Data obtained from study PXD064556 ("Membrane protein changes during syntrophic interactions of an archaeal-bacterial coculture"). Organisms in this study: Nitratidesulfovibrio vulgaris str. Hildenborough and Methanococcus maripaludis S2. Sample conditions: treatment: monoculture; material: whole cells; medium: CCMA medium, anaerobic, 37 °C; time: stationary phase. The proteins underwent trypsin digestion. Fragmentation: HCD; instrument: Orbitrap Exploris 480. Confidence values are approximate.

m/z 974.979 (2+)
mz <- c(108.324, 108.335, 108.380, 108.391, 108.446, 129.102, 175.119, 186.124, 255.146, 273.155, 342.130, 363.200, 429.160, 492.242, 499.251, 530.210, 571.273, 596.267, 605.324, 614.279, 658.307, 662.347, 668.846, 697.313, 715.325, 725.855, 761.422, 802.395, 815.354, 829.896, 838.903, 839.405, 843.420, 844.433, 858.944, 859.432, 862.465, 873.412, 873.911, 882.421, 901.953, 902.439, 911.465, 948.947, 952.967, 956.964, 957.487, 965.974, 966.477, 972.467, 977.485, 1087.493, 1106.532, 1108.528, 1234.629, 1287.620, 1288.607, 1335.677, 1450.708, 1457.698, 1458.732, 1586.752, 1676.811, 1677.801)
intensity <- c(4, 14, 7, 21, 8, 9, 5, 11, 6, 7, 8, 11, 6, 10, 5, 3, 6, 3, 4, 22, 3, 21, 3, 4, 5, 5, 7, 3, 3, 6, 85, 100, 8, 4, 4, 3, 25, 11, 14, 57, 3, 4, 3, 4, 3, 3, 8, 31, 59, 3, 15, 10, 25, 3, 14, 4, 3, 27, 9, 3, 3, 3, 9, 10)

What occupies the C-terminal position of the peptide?
That is arginine (R).

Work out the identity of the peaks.
* 175.119 = y1
* 363.200 = y3
* 492.242 = y4
* 605.324 = y5
* 662.347 = y6
* 761.422 = y7
* 862.465 = y8
* 977.485 = y9
* 1106.532 = y10
* 1234.629 = y11
* 1335.677 = y12
* 1450.708 = y13
* 725.855 = y13++
* 1676.811 = y15
* 838.903 = y15++
* 882.421 = y16++
* 186.124 = b2
* 273.155 = b3
* 499.251 = b5
* 614.279 = b6
* 715.325 = b7
* 843.420 = b8
* 972.467 = b9
* 1087.493 = b10
* 1287.620 = b12
* 1457.698 = b14
* 1586.752 = b15
* 829.896 = y15-H2O++
* 873.412 = y16-H2O++
* 873.911 = y16-NH3++
* 255.146 = b3-H2O
* 596.267 = b6-H2O
* 697.313 = b7-H2O
* 965.974 = p-H2O++
* 966.477 = p-NH3++
* 342.130 = int PED
* 429.160 = int SPED
* 571.273 = int PEDTK
* 839.405 = y15++ isotope
* 1677.801 = y15 isotope

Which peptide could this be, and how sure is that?
GKSPEDTKEDTVGLETSR 99%

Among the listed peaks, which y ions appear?
y1, y3, y4, y5, y6, y7, y8, y9, y10, y11, y12, y13, y15 and y16.

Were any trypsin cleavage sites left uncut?
2 in total, after K2 and K8.

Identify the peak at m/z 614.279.
The peak at m/z 614.279 is b6: the first 6 residues (GKSPED), charge 1+.

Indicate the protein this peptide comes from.
Related to iron-sulfur flavoprotein of Methanosarcina thermophila (MMP0911, Q6LYS7, Methanococcus maripaludis), residues 161 to 178.